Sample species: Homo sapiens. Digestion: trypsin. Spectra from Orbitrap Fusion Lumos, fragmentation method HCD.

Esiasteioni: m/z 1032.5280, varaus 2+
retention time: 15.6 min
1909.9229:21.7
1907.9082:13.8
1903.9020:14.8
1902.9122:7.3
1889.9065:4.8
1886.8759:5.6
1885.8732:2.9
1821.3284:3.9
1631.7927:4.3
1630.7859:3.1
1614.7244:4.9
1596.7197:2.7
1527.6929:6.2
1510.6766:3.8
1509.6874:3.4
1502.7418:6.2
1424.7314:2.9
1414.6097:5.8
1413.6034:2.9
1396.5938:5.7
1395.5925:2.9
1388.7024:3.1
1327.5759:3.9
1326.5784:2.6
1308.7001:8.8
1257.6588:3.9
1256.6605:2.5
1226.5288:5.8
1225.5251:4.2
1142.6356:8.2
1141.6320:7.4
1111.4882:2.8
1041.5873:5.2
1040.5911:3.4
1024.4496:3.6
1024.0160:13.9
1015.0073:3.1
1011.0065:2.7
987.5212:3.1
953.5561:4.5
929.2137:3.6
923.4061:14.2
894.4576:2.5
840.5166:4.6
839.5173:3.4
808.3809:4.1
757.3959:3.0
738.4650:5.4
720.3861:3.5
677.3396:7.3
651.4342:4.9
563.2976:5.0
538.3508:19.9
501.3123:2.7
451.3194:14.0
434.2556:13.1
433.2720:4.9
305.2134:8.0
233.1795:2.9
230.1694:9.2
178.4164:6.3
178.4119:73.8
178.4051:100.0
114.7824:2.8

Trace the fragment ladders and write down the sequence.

The precursor has m/z 1032.5280 and charge 2+, which gives a neutral mass of 2063.041 Da.

In the y series, reading runs from the C-terminus and begins at water plus a proton (19.018):
y1 451.3194: +432.3016 = K(+304.21)
y2 538.3508: +87.0314 = S
y3 651.4342: +113.0834 = L/I
y4 738.4650: +87.0308 = S
y5 839.5173: +101.0523 = T
y6 953.5561: +114.0388 = N
y7 1040.5911: +87.0350 = S
y8 1141.6320: +101.0409 = T
y9 1256.6605: +115.0285 = D
y 1630.7859: +374.1254 = unidentified residues
How far from the last y ion to MH+? 433.26 = E with the terminal +304.21

Starting from a proton (1.007), the b series reads from the N-terminus:
b1 434.2556: +433.2483 = E with the terminal +304.21
b2 563.2976: +129.0420 = E
b3 677.3396: +114.0420 = N
b4 808.3809: +131.0413 = M
b5 923.4061: +115.0252 = D
b6 1024.4496: +101.0435 = T
b7 1111.4882: +87.0386 = S
b8 1225.5251: +114.0369 = N
b9 1326.5784: +101.0533 = T
b10 1413.6034: +87.0250 = S
From the last b ion to the whole peptide (MH+ - H2O): 632.43 = unidentified residues

The peptide in the match is (tmtpro)-EENMDTSNTSISK(tmtpro), at 2063.034 Da by calculation. The masses do not tell L from I, so that choice is not read from the ladders.

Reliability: 99%
Interpreted peaks: 538.3508 = y2+, 923.4061 = b5+, 451.3194 = y1+, 1024.0160 = prec-NH3++, 434.2556 = b1+, 1142.6356 = y8+ 13C, 305.2134 = cleaved tag, 1141.6320 = y8+, 677.3396 = b3+, 1226.5288 = b8+ 13C, 738.4650 = y4+, 563.2976 = b2+, 651.4342 = y3+, 953.5561 = y6+, 1631.7927 = y12+ 13C, 1225.5251 = b8+, 808.3809 = b4+, 1327.5759 = b9+ 13C, 1024.4496 = b6+, 839.5173 = y5+, 1040.5911 = y7+, 1630.7859 = y12+, 1413.6034 = b10+, 1395.5925 = b10-H2O+, 1111.4882 = b7+, 1326.5784 = b9+, 1256.6605 = y9+